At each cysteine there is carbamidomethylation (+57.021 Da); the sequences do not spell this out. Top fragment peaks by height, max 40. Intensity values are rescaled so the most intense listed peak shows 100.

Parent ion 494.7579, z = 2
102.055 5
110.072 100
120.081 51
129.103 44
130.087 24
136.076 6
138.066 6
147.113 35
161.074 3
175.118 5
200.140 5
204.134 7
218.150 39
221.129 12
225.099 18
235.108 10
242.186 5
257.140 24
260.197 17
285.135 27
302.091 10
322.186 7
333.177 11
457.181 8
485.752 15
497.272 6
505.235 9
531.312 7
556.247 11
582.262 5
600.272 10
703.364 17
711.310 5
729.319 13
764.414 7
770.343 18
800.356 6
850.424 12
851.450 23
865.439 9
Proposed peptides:
1. HSFLDELK - 99%
Modifications: none
Chemical formula: C45H69N11O14
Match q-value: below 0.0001
Observed mass: 987.501 Da
Assigned peaks:
mz,ion
110.072,imm. H
120.081,imm. F
129.103,y1-H2O
147.113,y1
130.087,y1-NH3
851.450,y7
225.099,b2
260.197,y2
485.752,prec-H2O(2+)
729.319,b6
600.272,b5
235.108,internal SF
764.414,y6
102.055,imm. E
711.310,b6-H2O
242.186,y2-H2O
582.262,b5-H2O

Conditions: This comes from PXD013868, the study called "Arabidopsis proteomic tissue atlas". This one is from Arabidopsis thaliana. Sample details: strain: Columbia-0; genotype: wild type. The proteins were cleaved with trypsin. Fragmentation by HCD; spectra measured on Q Exactive HF.